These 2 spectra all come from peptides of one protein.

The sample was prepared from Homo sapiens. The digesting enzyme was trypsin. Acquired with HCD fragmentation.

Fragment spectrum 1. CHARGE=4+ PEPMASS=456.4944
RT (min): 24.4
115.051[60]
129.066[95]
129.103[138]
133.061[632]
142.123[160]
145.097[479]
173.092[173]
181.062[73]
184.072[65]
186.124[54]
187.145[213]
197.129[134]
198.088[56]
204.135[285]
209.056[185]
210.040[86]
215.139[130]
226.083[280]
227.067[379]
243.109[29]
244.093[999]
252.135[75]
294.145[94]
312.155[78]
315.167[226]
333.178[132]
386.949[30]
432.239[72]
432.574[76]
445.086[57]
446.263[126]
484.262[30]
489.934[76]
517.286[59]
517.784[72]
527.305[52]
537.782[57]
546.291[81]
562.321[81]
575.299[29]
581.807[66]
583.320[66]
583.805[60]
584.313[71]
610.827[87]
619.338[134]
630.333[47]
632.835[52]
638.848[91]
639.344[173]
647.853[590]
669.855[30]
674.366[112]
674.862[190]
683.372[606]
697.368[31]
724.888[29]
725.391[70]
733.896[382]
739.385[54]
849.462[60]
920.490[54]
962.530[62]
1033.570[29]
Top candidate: DQITAGNAARKNHLEGK (very high)
Annotated peaks:
- 204.14: y2
- 333.18: y3
- 446.26: y4
- 583.32: y5
- 697.37: y6
- 562.32: y10^2+
- 619.34: y11^2+
- 647.85: y12^2+
- 432.24: y12^3+
- 683.37: y13^2+
- 733.90: y14^2+
- 244.09: b2
- 129.10: y1-H2O
- 186.12: y2-H2O
- 315.17: y3-H2O
- 610.83: y11-NH3^2+
- 638.85: y12-H2O^2+
- 639.34: y12-NH3^2+
- 674.37: y13-H2O^2+
- 674.86: y13-NH3^2+
- 724.89: y14-H2O^2+
- 226.08: b2-H2O
- 227.07: b2-NH3
- 129.07: int(AG)
- 145.10: int(TA-CO)
- 173.09: int(TA)
- 187.15: int(IT-CO)
- 197.13: int(IT-H2O)
- 215.14: int(IT)
- 243.11: int(AGN)
- 432.57: y12^3+ iso1

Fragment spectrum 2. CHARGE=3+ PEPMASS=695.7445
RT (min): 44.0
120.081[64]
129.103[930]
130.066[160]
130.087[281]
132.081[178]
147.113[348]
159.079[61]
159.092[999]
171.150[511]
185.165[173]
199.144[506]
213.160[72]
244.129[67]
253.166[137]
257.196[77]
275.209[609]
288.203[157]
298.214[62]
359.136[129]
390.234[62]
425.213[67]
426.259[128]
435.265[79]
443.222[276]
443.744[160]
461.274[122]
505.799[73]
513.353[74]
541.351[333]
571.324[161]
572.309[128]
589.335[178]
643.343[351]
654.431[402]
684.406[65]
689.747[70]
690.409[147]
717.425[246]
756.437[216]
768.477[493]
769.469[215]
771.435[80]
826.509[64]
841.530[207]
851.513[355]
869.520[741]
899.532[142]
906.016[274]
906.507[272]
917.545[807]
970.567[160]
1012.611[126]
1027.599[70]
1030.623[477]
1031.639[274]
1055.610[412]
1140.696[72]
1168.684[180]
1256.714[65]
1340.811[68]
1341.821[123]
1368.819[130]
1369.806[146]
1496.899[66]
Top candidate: LRASILNTWISLKQADKK (very high)
Annotated peaks:
- 147.11: y1
- 275.21: y2
- 390.23: y3
- 461.27: y4
- 589.34: y5
- 717.43: y6
- 917.55: y8
- 1030.62: y9
- 541.35: b5
- 654.43: b6
- 768.48: b7
- 869.52: b8
- 435.27: b8^2+
- 1055.61: b9
- 1168.68: b10
- 1368.82: b12
- 1496.90: b13
- 906.02: b16^2+
- 129.10: y1-H2O
- 130.09: y1-NH3
- 257.20: y2-H2O
- 571.32: y5-H2O
- 572.31: y5-NH3
- 899.53: y8-H2O
- 1012.61: y9-H2O
- 253.17: b2-NH3
- 851.51: b8-H2O
- 426.26: b8-H2O^2+
- 513.35: a5
- 841.53: a8
- 1140.70: a10
- 1340.81: a12
- 689.75: prec-H2O^3+
- 244.13: int(DK)
- 159.09: imm(W)

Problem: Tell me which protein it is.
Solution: Bifunctional phosphoribosylaminoimidazole carboxylase/phosphoribosylaminoimidazole succinocarboxamide synthetase (PAICS, P22234).

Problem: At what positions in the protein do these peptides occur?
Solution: DQITAGNAARKNHLEGK (37-53), LRASILNTWISLKQADKK (402-419).

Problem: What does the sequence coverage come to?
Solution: They cover 8% of the protein, 35 of its 425 residues.